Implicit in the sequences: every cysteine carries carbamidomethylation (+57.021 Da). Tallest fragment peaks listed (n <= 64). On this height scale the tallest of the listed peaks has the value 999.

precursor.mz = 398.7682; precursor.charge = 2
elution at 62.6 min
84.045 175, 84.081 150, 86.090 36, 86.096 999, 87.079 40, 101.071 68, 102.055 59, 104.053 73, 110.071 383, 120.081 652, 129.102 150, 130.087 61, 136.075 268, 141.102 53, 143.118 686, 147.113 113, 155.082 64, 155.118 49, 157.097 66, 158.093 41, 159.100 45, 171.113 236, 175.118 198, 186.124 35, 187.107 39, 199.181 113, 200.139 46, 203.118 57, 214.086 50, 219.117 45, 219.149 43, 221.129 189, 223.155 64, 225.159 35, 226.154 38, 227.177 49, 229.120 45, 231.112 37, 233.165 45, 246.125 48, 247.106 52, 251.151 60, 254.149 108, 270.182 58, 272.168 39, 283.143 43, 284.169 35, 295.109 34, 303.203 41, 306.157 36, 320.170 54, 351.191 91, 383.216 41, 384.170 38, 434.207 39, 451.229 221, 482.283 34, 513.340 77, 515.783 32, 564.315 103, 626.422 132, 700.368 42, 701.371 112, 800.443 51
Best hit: AVLLPGVK
Probability correct: 0.85
PTMs: none
Monoisotopic mass: 795.5218 Da
Mass error: +0.0 ppm
Bond coverage: 4 of 7
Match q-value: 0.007
Species: Cupriavidus metallidurans
Order not shown by the fragments: A1-V2, L4-P5, G6-V7
Peak identities: 147.113: y1 +K; 303.203: y3 +GV; 513.340: y5 +LP; 626.422: y6 +L; 171.113: b2 +AV; 129.102: y1-H2O; 130.087: y1-NH3; 143.118: a2; 254.149: internal PGV; 84.081: imm. K-NH3; 86.096: imm. L/I

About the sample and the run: Species: Cupriavidus metallidurans CH34. Conditions of this sample: medium: Tris-buffered mineral salt medium with sodium gluconate. The peptides come from proteins digested with trypsin. Instrument = Orbitrap Exploris 480; fragmentation = HCD.